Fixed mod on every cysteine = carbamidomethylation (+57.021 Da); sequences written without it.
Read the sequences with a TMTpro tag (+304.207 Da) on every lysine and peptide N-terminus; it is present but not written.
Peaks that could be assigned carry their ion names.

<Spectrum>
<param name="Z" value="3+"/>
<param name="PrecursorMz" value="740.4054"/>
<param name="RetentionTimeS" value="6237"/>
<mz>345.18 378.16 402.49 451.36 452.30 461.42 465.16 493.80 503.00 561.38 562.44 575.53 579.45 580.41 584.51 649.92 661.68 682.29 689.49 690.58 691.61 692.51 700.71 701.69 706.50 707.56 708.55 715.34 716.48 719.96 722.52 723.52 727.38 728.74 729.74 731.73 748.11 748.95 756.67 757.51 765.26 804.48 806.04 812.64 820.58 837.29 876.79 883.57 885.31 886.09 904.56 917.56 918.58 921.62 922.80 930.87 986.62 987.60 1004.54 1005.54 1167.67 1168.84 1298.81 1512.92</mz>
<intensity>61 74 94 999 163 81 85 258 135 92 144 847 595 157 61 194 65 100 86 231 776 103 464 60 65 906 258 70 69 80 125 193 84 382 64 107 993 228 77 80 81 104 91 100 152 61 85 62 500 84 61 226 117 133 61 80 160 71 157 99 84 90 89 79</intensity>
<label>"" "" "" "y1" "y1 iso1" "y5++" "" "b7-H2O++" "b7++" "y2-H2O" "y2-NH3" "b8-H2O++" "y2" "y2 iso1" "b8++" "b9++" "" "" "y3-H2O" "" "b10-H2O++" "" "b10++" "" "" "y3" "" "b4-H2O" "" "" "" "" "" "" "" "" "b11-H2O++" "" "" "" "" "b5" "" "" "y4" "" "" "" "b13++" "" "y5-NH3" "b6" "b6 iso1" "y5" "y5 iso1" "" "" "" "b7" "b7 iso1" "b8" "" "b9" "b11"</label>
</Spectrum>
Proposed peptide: DPTDALSYMTIQQK [99%]
Elemental formula: C85[13C]14H161N19[15N]4O31S
Bond coverage: 9 of 13
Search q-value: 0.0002
Protein match: Spermatid perinuclear RNA-binding protein (STRBP, Q96SI9)
Taxon: Homo sapiens

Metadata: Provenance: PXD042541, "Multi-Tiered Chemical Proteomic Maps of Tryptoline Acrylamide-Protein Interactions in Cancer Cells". Sample from Homo sapiens. The sample: strain: Ramos; material: cells. Protease: trypsin. Ion dissociation was performed by CID. Fragment masses are of low resolution, good to about 0.5 m/z.